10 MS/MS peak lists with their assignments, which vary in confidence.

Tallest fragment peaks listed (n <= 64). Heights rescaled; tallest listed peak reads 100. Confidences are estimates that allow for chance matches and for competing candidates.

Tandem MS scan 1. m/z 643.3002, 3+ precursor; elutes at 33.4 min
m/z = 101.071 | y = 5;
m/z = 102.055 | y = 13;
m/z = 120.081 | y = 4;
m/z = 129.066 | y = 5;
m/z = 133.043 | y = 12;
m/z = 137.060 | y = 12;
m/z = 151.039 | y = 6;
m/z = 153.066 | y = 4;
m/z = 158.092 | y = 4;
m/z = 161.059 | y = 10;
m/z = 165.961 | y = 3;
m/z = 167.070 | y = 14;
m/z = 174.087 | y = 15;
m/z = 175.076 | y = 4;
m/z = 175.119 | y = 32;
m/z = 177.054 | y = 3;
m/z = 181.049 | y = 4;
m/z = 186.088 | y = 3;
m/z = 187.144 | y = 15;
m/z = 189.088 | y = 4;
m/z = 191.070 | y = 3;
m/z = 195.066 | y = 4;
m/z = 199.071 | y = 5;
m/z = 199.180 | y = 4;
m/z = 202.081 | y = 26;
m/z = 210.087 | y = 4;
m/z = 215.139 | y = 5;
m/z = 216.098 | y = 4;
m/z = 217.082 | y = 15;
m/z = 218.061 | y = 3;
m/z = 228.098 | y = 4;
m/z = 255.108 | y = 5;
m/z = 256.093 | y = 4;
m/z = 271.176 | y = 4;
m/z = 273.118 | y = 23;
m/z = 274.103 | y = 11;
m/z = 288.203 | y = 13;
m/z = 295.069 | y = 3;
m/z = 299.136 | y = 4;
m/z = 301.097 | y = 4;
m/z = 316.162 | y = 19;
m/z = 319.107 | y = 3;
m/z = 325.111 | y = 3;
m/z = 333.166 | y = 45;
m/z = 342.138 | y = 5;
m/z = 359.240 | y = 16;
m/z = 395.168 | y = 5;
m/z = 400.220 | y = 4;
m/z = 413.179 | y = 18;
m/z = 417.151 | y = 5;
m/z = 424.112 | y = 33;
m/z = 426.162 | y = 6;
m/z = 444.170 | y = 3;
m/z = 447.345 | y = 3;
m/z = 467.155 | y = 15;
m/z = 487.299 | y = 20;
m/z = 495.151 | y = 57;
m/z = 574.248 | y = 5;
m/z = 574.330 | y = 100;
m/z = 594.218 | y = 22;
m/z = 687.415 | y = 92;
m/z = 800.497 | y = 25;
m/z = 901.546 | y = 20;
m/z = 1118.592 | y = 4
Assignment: NSAC(triox)AVSEGC(cam)TLLSQALR
Posterior probability: 0.90
Close rivals: nothing close
Assigned peaks: 101.071 immonium Q, 102.055 immonium E, 133.043 immonium C(cam), 158.092 y1-NH3, 174.087 a2, 175.119 y1, 187.144 internal-TL-CO, 189.088 internal-SE-CO, 199.071 internal-SE-H2O, 202.081 b2, 215.139 internal-TL, 216.098 internal-SQ, 217.082 internal-SE, 218.061 internal-GC(cam), 255.108 b3-H2O, 256.093 b3-NH3, 271.176 y2-NH3, 273.118 b3, 274.103 internal-SEG, 288.203 y2, 301.097 internal-GC(cam)T-H2O, 319.107 internal-GC(cam)T, 359.240 y3, 400.220 internal-LSQA, 424.112 b4, 467.155 a5, 487.299 y4, 495.151 b5, 574.330 y5, 594.218 b6, 687.415 y6, 800.497 y7, 901.546 y8, 1118.592 y10

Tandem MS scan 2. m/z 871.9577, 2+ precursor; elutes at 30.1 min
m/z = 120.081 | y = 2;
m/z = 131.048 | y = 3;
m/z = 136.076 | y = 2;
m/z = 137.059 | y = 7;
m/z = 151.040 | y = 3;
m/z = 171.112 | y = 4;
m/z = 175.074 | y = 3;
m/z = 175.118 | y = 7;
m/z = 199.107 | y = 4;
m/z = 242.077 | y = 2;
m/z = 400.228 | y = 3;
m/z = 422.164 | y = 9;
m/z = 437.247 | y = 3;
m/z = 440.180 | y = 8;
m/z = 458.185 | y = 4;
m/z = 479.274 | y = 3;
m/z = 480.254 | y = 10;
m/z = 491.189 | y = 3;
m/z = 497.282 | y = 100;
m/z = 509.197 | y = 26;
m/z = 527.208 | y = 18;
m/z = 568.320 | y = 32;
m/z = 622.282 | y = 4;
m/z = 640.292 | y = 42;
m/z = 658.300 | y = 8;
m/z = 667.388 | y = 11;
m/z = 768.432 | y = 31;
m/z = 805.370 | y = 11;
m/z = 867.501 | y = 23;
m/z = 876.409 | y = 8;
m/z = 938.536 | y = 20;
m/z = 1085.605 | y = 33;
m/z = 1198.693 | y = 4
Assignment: (fo)-SSGPTSLFAVTVAPPGAR
Posterior probability: 0.80
Close rivals: anything else (confidence 0.20)
Assigned peaks: 120.081 immonium F, 171.112 internal-AV, 175.074 a2, 175.118 y1, 199.107 internal-PT, 242.077 b3-H2O, 400.228 y4, 440.180 b5-H2O, 458.185 b5, 480.254 y5-NH3, 497.282 y5, 527.208 b6-H2O, 568.320 y6, 640.292 b7-H2O, 658.300 b7, 667.388 y7, 768.432 y8, 805.370 b8, 867.501 y9, 876.409 b9, 938.536 y10, 1085.605 y11, 1198.693 y12

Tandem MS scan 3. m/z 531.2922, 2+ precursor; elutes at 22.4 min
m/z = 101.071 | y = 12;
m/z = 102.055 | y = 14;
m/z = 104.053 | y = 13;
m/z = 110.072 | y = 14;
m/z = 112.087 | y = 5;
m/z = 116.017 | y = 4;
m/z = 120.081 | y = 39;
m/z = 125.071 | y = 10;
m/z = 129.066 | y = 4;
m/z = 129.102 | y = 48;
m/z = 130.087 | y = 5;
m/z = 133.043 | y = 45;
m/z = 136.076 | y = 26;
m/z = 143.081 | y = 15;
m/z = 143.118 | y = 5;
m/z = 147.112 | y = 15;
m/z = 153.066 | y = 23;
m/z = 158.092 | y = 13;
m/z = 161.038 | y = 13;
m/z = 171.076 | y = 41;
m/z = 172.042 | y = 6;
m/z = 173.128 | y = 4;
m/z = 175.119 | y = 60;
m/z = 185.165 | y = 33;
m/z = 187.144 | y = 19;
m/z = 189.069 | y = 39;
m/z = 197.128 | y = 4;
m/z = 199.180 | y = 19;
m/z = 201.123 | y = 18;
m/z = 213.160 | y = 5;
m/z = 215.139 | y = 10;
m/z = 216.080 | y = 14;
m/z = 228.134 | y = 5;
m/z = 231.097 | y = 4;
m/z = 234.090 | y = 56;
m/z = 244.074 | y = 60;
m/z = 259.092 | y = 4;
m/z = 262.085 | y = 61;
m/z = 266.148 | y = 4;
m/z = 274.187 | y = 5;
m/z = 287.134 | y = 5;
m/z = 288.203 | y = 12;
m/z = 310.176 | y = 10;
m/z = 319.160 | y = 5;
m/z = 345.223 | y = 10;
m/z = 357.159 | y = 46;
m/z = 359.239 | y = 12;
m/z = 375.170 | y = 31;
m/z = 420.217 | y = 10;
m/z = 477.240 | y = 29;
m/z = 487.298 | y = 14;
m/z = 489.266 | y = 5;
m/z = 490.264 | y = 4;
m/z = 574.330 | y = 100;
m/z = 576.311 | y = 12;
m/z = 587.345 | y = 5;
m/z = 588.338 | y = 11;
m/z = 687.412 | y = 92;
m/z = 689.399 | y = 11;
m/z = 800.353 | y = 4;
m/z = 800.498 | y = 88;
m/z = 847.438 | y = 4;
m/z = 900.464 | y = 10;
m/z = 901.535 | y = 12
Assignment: C(cam)TLLSQALR
Posterior probability: 0.99
Close rivals: nothing close
Assigned peaks: 101.071 immonium Q, 112.087 immonium R-NH3, 133.043 a1, 158.092 y1-NH3, 173.128 internal-LS-CO, 175.119 y1, 187.144 internal-TL-CO, 197.128 internal-TL-H2O, 201.123 internal-LS, 215.139 internal-TL, 234.090 a2, 244.074 b2-H2O, 262.085 b2, 287.134 internal-SQA, 288.203 y2, 357.159 b3-H2O, 359.239 y3, 375.170 b3, 487.298 y4, 574.330 y5, 687.412 y6, 800.498 y7

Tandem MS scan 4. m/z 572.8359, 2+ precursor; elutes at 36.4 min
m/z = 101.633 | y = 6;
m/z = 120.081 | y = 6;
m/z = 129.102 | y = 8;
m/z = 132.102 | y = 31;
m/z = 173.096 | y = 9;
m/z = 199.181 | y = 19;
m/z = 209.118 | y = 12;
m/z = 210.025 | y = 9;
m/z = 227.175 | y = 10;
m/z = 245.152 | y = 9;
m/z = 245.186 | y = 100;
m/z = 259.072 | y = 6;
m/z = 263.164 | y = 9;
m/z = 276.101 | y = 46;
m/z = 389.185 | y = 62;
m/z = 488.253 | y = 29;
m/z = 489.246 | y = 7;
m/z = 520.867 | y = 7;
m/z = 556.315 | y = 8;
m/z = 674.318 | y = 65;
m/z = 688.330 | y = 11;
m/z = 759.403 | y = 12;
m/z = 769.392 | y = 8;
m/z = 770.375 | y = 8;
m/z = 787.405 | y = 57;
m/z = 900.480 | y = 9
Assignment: M(ox)QLVADLLLL
Posterior probability: 0.99
Close rivals: nothing close
Assigned peaks: 132.102 y1, 227.175 y2-H2O, 245.186 y2, 259.072 b2-NH3, 276.101 b2, 389.185 b3, 488.253 b4, 674.318 b6, 759.403 a7, 769.392 b7-H2O, 770.375 b7-NH3, 787.405 b7, 900.480 b8

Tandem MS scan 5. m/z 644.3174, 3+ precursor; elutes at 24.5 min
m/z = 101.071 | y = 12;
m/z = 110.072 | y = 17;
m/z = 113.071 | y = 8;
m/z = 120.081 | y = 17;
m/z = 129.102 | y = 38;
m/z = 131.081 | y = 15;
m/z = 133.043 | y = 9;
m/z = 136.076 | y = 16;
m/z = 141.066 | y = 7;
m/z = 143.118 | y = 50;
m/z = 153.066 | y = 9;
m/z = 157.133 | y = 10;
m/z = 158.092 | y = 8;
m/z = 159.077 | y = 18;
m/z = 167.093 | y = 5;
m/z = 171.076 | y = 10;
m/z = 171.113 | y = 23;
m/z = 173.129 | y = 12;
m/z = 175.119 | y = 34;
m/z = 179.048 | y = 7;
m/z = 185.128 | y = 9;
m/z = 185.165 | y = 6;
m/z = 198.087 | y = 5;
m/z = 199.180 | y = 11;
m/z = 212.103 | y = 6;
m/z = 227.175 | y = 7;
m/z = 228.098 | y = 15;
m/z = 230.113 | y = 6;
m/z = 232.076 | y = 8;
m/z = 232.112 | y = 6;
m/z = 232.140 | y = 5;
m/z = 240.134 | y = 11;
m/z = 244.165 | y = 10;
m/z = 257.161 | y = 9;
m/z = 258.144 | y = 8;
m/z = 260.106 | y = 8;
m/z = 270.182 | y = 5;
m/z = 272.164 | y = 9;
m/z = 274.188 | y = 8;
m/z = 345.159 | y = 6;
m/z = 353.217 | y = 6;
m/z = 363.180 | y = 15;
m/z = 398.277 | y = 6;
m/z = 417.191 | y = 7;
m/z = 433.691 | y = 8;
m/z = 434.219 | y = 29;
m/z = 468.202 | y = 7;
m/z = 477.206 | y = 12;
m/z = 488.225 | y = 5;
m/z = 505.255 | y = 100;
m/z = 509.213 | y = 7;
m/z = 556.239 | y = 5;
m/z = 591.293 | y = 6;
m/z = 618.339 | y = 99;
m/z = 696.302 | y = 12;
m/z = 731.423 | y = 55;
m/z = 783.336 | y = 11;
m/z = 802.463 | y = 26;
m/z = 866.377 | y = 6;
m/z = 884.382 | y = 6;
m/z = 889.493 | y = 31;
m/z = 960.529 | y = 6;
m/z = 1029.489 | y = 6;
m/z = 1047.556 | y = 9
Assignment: LGVKC(triox)M(ox)STSASALLAC(cam)VR
Posterior probability: 0.90
Close rivals: nothing close
Assigned peaks: 131.081 internal-SA-CO, 133.043 immonium C(cam), 141.066 internal-SA-H2O, 143.118 a2, 157.133 internal-AL-CO, 158.092 y1-NH3, 159.077 internal-SA, 171.113 b2, 175.119 y1, 185.128 internal-AL, 199.180 internal-LL-CO, 212.103 internal-ASA-H2O, 227.175 internal-LL, 230.113 internal-ASA, 232.076 internal-AC(cam), 232.112 internal-C(cam)V-CO, 257.161 y2-NH3, 260.106 internal-C(cam)V, 270.182 b3, 274.188 y2, 345.159 internal-LAC(cam), 398.277 b4, 417.191 y3-NH3, 433.691 b8-H2O++, 434.219 y3, 477.206 b9-H2O++, 488.225 y4-NH3, 505.255 y4, 556.239 b11-H2O++, 618.339 y5, 696.302 b6, 731.423 y6, 783.336 b7, 802.463 y7, 866.377 b8-H2O, 884.382 b8, 889.493 y8, 960.529 y9, 1047.556 y10

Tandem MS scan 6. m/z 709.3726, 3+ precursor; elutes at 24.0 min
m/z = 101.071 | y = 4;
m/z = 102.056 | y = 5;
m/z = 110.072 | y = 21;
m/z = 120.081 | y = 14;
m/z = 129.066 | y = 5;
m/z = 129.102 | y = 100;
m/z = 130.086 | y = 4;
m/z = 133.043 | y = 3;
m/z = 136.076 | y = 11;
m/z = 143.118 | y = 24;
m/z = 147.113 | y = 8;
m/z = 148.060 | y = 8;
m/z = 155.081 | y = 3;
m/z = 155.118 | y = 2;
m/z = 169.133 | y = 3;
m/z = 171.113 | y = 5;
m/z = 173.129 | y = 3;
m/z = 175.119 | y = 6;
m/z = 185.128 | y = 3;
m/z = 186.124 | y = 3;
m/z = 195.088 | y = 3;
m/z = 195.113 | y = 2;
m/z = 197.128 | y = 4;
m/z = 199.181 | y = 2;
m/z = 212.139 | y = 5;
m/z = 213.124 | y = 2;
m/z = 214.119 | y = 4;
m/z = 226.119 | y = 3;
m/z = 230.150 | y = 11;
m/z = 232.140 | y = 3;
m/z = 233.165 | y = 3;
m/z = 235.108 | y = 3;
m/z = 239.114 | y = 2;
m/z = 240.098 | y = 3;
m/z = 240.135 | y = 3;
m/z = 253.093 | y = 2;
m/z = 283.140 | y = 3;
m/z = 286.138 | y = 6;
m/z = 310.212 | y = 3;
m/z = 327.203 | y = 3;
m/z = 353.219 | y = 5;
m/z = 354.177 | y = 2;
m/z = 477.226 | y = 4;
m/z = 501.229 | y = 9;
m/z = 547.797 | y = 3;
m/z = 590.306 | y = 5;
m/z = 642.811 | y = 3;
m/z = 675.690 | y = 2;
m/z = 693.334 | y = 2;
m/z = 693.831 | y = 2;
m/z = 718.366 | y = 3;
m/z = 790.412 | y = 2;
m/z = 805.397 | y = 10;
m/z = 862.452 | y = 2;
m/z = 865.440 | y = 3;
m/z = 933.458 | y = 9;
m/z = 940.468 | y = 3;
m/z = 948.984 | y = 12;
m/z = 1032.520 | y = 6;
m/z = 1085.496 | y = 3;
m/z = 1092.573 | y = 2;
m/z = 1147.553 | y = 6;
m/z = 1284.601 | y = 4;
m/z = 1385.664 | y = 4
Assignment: TKGLS(fo)ILTHDVQSQLNMGR
Posterior probability: 0.80
Close rivals: anything else (confidence 0.20)
Assigned peaks: 101.071 immonium Q, 110.072 immonium H, 175.119 y1, 212.139 b2-H2O, 213.124 b2-NH3, 230.150 b2, 232.140 y2, 239.114 y4++, 286.138 internal-GLS(fo), 477.226 y4, 547.797 b10++, 590.306 y5, 642.811 y11++, 675.690 y18+++, 693.334 y12++, 693.831 y12++ isotope, 718.366 y6, 805.397 y7, 933.458 y8, 940.468 y17-NH3++, 948.984 y17++, 1032.520 y9, 1147.553 y10, 1284.601 y11, 1385.664 y12

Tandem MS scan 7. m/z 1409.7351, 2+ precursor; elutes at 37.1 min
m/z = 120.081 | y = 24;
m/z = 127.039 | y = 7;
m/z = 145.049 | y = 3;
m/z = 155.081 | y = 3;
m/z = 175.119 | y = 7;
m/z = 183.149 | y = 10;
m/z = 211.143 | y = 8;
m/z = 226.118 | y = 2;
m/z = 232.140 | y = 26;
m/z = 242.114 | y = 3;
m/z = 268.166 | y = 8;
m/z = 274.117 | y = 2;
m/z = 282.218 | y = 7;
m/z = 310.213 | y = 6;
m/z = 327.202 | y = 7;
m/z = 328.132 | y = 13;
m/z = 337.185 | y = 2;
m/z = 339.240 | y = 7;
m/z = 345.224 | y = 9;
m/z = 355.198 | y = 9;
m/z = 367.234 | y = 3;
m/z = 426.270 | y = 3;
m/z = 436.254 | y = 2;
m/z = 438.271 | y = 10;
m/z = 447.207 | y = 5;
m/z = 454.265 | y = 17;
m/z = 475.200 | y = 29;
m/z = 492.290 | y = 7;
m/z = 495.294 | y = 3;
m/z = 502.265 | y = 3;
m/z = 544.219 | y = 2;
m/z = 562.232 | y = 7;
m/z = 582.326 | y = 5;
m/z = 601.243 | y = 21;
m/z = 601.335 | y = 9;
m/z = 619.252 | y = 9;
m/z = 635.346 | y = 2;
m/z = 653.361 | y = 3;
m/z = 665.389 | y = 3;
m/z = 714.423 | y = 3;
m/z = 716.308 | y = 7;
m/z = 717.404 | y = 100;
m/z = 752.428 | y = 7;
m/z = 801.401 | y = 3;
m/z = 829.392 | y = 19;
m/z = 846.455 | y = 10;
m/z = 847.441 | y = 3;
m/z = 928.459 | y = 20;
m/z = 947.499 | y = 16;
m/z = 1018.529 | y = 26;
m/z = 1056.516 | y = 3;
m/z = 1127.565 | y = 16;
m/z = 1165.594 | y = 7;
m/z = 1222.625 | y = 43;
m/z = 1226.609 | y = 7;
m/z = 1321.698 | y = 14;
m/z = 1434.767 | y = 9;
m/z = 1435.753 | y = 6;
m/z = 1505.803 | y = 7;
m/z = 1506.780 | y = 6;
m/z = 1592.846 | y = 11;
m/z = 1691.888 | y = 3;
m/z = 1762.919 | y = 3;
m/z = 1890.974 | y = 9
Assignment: C(pyrocam)ALFSGPLVQAVSALVGFATEPQFLGR
Posterior probability: 0.70
Close rivals: anything else (confidence 0.30)
Assigned peaks: 120.081 immonium F, 155.081 internal-GP, 175.119 y1, 183.149 internal-PL-CO, 211.143 internal-PL, 226.118 internal-PQ, 232.140 y2, 242.114 internal-SGP, 268.166 internal-GPL, 310.213 internal-PLV, 328.132 b3, 345.224 y3, 355.198 internal-SGPL, 367.234 internal-GPLV, 438.271 internal-PLVQ, 447.207 a4, 475.200 b4, 492.290 y4, 544.219 b5-H2O, 562.232 b5, 601.243 b6-H2O, 619.252 b6, 716.308 b7, 717.404 y6, 829.392 b8, 846.455 y7, 928.459 b9, 947.499 y8, 1018.529 y9, 1056.516 b10, 1127.565 b11, 1165.594 y10, 1222.625 y11, 1226.609 b12, 1321.698 y12, 1434.767 y13, 1505.803 y14, 1592.846 y15, 1691.888 y16, 1762.919 y17, 1890.974 y18

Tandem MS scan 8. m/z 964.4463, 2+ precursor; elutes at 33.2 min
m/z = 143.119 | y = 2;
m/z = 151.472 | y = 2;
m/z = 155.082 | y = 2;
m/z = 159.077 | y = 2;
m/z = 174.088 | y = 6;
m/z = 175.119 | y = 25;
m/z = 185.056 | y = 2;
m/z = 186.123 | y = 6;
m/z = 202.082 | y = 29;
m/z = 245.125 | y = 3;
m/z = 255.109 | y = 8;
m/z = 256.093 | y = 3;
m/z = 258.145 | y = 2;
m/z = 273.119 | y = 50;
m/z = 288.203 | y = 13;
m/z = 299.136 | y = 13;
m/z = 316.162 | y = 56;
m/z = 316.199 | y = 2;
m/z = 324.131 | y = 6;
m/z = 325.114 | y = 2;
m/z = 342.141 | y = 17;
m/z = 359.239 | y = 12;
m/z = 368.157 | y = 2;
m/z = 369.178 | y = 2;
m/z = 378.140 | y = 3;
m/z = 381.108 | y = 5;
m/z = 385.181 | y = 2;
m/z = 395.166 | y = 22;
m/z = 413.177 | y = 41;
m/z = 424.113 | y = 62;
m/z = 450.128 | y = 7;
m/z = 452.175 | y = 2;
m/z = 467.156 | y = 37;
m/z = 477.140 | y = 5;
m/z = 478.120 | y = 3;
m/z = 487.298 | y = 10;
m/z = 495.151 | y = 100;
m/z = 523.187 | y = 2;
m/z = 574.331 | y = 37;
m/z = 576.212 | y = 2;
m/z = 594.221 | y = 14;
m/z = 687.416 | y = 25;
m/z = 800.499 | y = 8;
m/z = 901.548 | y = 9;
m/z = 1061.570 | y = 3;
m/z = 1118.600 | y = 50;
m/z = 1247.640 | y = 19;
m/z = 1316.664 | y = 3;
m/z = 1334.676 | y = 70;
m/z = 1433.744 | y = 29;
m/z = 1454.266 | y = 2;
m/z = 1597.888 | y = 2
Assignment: NSAC(triox)AVSEGC(cam)TLLSQALR
Posterior probability: 0.90
Close rivals: nothing close
Assigned peaks: 159.077 internal-SA, 174.088 a2, 175.119 y1, 185.056 b2-NH3, 202.082 b2, 245.125 a3, 255.109 b3-H2O, 256.093 b3-NH3, 258.145 internal-AVS, 273.119 b3, 288.203 y2, 359.239 y3, 381.108 internal-SAC(triox)A, 424.113 b4, 467.156 a5, 477.140 b5-H2O, 478.120 b5-NH3, 487.298 y4, 495.151 b5, 574.331 y5, 576.212 b6-H2O, 594.221 b6, 687.416 y6, 800.499 y7, 901.548 y8, 1061.570 y9, 1118.600 y10, 1247.640 y11, 1316.664 y12-H2O, 1334.676 y12, 1433.744 y13

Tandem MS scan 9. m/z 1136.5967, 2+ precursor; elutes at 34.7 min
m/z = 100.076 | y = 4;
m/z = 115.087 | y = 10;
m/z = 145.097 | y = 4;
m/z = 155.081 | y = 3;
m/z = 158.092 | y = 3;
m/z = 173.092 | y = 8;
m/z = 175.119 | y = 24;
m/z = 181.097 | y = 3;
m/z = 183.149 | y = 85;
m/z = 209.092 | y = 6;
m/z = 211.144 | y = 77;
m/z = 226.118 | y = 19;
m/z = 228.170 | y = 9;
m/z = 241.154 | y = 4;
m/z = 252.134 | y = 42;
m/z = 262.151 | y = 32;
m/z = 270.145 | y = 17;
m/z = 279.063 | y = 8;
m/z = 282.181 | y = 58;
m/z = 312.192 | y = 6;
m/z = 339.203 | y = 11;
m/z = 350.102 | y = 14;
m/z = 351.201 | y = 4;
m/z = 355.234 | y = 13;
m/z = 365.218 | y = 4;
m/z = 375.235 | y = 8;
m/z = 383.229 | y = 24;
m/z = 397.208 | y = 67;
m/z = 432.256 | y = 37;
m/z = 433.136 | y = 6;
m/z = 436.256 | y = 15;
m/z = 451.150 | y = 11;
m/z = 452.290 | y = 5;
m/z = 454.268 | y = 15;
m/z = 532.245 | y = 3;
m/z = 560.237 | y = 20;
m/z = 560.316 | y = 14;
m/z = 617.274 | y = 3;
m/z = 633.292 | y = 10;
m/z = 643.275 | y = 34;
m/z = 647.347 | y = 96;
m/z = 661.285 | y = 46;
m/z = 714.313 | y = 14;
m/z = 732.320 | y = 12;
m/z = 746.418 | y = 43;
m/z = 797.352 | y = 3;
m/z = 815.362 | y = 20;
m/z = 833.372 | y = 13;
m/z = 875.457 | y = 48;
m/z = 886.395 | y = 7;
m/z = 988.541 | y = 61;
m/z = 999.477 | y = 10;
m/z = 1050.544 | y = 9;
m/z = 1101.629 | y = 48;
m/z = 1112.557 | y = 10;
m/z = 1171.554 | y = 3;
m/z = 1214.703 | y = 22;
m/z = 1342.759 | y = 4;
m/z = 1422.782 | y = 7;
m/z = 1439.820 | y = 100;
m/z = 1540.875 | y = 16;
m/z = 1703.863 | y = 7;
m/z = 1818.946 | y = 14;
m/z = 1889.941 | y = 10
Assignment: ATPLADM(diox)TPQLLLEVSQGLSR
Posterior probability: 0.90
Close rivals: nothing close
Assigned peaks: 145.097 a2, 155.081 b2-H2O, 158.092 y1-NH3, 173.092 b2, 175.119 y1, 183.149 internal-PL-CO, 211.144 internal-PL, 226.118 internal-PQ, 252.134 b3-H2O, 262.151 y2, 270.145 b3, 279.063 internal-DM(diox), 282.181 internal-PLA, 312.192 internal-TPL, 339.203 internal-PQL, 350.102 internal-ADM(diox), 355.234 a4, 365.218 b4-H2O, 375.235 y3, 383.229 b4, 397.208 internal-PLAD, 432.256 y4, 436.256 b5-H2O, 451.150 internal-ADM(diox)T, 452.290 internal-PQLL, 454.268 b5, 560.237 internal-PLADM(diox), 560.316 y5, 647.347 y6, 661.285 internal-PLADM(diox)T, 714.313 b7-H2O, 732.320 b7, 746.418 y7, 815.362 b8-H2O, 833.372 b8, 875.457 y8, 988.541 y9, 1050.544 y19++, 1101.629 y10, 1171.554 b11, 1214.703 y11, 1342.759 y12, 1422.782 y13-NH3, 1439.820 y13, 1540.875 y14, 1818.946 y16, 1889.941 y17

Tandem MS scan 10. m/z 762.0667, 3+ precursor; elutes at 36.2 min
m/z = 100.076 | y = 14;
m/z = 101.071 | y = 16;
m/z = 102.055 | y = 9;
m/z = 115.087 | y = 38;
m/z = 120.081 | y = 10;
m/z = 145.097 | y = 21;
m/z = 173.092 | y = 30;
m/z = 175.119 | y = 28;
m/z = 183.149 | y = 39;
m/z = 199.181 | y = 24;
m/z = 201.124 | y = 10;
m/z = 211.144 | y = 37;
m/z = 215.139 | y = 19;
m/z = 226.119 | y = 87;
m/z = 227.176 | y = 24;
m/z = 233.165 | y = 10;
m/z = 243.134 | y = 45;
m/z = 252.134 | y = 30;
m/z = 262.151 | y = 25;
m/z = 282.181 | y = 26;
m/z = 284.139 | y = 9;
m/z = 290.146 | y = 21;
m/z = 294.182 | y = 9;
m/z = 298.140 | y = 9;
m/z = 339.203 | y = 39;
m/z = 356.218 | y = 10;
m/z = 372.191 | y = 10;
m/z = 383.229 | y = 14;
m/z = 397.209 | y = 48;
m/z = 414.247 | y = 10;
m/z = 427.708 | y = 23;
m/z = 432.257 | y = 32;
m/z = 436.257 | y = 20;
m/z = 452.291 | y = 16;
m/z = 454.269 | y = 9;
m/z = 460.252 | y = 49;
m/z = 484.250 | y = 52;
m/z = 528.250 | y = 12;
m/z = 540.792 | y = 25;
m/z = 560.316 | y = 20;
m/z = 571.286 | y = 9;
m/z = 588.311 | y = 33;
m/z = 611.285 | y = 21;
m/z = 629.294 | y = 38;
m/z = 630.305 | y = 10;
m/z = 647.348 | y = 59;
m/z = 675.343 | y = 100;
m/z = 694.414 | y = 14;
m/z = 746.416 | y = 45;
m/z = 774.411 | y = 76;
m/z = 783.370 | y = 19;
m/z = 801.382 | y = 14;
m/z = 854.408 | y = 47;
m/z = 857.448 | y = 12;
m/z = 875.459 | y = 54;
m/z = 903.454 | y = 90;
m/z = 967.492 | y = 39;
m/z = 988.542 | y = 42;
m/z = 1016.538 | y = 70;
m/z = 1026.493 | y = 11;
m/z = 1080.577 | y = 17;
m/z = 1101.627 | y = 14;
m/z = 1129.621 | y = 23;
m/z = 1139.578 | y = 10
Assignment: ATPLADM(ox)T(fo)PQLLLEVSQGLSR
Posterior probability: 0.30
Close rivals: ATPLADM(ox)TPQLLLEVSQGLS(fo)R (confidence 0.25); ATPLADMTP(ox)QLLLEVSQGLS(fo)R (confidence 0.20); anything else (confidence 0.25)
The doubt is over which residue is modified.
Assigned peaks (top candidate): 101.071 immonium Q, 102.055 immonium E, 145.097 a2, 173.092 b2, 175.119 y1, 252.134 b3-H2O, 262.151 y2, 282.181 internal-PLA, 339.203 internal-PQL, 356.218 internal-LLE, 372.191 internal-VSQG, 383.229 b4, 397.209 internal-PLAD, 414.247 y4-H2O, 432.257 y4, 436.257 b5-H2O, 454.269 b5, 560.316 y5, 647.348 y6, 694.414 internal-PQLLLE, 746.416 y7, 857.448 y8-H2O, 875.459 y8, 988.542 y9, 1101.627 y10

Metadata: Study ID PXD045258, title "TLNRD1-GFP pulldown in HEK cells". The sample comes from Homo sapiens. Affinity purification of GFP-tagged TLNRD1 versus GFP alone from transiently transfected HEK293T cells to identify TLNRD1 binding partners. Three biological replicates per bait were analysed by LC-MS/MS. Experimental condition: strain: HEK293T; material: cell lysate; genotype: transient expression of GFP-TLNRD1; treatment: GFP-TLNRD1 bait; medium: DMEM with 10% fetal bovine serum; extract: GFP-Trap pulldown. Digestion: trypsin. Instrument: Orbitrap Fusion Lumos; fragmentation: HCD.